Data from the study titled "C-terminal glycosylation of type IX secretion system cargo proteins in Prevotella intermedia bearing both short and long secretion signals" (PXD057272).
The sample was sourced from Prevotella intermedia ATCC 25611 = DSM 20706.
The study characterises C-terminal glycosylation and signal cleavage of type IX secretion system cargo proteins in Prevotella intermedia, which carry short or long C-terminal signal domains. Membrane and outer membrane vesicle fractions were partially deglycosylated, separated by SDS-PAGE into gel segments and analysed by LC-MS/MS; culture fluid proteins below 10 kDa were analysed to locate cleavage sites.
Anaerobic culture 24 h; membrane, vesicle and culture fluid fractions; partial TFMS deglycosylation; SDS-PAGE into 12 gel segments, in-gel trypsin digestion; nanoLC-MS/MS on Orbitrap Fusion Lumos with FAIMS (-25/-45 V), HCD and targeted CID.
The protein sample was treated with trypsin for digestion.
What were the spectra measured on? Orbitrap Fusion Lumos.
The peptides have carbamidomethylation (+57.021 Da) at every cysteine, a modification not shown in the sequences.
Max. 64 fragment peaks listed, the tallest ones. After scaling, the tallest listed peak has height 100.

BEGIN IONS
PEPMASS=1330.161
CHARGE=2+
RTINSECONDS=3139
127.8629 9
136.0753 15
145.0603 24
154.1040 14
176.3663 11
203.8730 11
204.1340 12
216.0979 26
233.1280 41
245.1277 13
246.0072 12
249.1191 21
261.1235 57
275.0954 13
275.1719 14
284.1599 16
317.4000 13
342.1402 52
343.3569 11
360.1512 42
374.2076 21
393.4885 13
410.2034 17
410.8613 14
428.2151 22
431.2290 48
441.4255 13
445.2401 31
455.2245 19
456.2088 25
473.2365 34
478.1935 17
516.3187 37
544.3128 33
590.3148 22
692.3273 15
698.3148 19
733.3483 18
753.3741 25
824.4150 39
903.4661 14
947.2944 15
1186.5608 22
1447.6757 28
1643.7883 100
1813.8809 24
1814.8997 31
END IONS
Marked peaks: 204.1340 = y2 +GK | 275.1719 = y3 +A | 590.3148 = y6 +SDI | 753.3741 = y7 +Y | 824.4150 = y8 +A | 1186.5608 = y11 +AYQ | 1447.6757 = y14 +SSS | 1643.7883 = y16 +PV | 1813.8809 = y18 +GL | 145.0603 = b2 +SG | 360.1512 = b4 +SQ | 473.2365 = b5 +I | 733.3483 = b7 +PY | 903.4661 = b9 +IG | 342.1402 = b4-18 | 455.2245 = b5-18 | 456.2088 = b5-17 | 445.2401 = a5 | 216.0979 = SQ internal | 233.1280 = PY-28 internal | 261.1235 = PY internal | 284.1599 = PVS internal | 374.2076 = IPY internal | 431.2290 = PYIG internal | 544.3128 = PYIGL internal | 136.0753 = imm Y | 1814.8997 = y18 isotope
Peptide: SGSQIPYIGLPVSSSAYQAYSDIAGK (confidence 0.50); alternatively SGSQIPYLGLPVSSSAYQAYSDIAGK (confidence 0.50)
The sequence fits with Ile and with Leu.
Observed mass: 2658.307 Da